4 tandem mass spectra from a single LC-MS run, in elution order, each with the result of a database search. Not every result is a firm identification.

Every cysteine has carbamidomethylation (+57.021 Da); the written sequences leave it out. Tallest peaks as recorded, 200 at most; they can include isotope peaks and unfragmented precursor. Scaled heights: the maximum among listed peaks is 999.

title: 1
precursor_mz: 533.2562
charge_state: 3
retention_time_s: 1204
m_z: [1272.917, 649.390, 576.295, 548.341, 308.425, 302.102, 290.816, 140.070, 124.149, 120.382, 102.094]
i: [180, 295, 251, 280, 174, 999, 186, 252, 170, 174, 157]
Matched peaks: 548.341 -> y(5), 576.295 -> y(11)^2, 649.390 -> y(6)
Putative peptide: ETTDTGENTTSVSKK, low, 60%

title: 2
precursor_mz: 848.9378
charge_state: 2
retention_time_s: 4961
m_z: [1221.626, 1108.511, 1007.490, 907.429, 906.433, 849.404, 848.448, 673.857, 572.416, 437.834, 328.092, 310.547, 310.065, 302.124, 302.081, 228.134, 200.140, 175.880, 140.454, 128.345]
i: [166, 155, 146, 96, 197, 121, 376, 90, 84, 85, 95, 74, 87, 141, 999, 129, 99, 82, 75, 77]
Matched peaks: 200.140 -> a(2), 228.134 -> b(2), 906.433 -> y(8), 907.429 -> y(8) iso1, 1007.490 -> y(9), 1108.511 -> y(10), 1221.626 -> y(11)
Putative peptide: VQTFLTTPSMSEVTR, fairly high, 90%
Residues the ladder does not order: V1-Q2, T3-F4, P8-R15

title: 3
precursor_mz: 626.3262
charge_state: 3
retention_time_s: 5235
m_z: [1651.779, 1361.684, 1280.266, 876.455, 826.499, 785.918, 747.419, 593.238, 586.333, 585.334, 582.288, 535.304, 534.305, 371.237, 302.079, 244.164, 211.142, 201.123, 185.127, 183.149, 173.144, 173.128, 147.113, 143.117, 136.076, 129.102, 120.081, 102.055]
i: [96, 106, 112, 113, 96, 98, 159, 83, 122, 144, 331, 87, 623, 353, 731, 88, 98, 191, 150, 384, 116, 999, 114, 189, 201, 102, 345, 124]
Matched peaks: -
Putative peptide: no peptide assigned

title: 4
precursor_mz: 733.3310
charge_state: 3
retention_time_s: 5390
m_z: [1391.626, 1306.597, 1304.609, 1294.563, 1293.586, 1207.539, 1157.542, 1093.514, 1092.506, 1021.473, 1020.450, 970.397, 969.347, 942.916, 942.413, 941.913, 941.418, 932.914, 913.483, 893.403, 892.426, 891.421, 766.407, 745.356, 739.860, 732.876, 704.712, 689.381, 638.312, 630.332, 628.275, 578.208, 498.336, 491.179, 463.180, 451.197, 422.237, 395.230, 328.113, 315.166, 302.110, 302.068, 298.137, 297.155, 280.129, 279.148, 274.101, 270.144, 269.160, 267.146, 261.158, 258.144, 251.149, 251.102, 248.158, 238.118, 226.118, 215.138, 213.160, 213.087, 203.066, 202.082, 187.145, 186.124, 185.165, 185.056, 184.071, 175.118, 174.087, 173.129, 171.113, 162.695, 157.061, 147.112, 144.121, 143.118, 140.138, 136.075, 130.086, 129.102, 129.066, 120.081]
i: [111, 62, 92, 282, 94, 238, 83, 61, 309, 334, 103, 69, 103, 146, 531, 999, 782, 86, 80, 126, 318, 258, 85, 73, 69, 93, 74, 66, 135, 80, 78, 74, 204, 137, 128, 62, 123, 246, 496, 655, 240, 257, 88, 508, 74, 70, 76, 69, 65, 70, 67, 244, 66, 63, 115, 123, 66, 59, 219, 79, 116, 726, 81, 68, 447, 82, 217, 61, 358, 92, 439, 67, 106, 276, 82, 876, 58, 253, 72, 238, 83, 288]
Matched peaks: -
Putative peptide: not identified

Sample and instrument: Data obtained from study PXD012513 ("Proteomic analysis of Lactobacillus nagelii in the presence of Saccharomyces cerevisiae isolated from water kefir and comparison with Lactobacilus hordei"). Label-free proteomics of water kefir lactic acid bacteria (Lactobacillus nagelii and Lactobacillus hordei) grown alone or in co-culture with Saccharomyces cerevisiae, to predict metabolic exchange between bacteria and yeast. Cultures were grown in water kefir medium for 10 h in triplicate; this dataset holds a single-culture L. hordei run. Digestion of the proteins employed trypsin. Acquisition: HCD on Q Exactive HF.